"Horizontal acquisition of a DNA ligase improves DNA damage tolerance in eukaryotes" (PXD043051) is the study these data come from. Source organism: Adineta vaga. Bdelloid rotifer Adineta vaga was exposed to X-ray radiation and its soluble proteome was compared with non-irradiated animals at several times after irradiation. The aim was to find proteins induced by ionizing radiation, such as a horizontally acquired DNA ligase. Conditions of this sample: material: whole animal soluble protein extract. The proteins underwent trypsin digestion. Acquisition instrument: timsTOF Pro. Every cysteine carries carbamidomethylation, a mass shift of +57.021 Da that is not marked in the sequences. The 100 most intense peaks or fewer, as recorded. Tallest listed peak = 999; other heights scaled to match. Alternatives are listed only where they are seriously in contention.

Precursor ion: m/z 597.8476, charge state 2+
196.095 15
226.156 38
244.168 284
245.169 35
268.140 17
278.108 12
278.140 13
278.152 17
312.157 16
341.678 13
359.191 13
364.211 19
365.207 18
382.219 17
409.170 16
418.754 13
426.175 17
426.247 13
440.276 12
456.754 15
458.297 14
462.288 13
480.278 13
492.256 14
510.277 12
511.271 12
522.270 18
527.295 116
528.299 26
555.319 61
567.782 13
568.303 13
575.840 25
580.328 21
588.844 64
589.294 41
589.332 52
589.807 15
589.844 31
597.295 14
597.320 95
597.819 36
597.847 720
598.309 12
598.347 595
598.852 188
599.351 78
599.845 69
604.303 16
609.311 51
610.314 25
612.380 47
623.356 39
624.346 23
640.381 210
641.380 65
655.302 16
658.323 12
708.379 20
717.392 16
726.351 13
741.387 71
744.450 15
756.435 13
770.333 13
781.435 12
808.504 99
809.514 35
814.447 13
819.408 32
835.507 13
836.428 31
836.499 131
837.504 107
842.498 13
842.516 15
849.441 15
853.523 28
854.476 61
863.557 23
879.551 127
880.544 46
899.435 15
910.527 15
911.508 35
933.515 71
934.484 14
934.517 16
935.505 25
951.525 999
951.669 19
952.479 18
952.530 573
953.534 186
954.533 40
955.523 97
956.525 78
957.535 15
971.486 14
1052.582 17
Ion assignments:
y2+	244.17
y3+	359.19
y5+	555.32
y8+	910.53
b4+	527.30
b5+	640.38
b7+	836.50
b7++	418.75
b8+	951.53
y2-H2O+	226.16
b2-NH3+	268.14
b4-NH3+	510.28
b5-NH3+	623.36
b8-H2O+	933.52
a5+	612.38
a7+	808.50
parent-H2O++	588.84
parent-NH3++	589.33
parent++	597.85
int(PVD)	312.16
y2+ M+1	245.17
b4+ M+1	528.30
parent++ M+1	598.35
parent++ M+2	598.85
parent++ M+3	599.35
b5+ M+1	641.38
b7+ M+1	837.50
b8-H2O+ M+1	934.52
b8+ M+1	952.53
b8+ M+2	953.53
b8+ M+3	954.53
Ranking:
1. QRLELPVDPK: 0.90
Elemental formula: C53H91N15O16; Monoisotopic mass: 1193.6768 Da; Mass error: +3.2 ppm; Stretches of unproven order: Q1-R2, L3-E4, P6-V7, P9-K10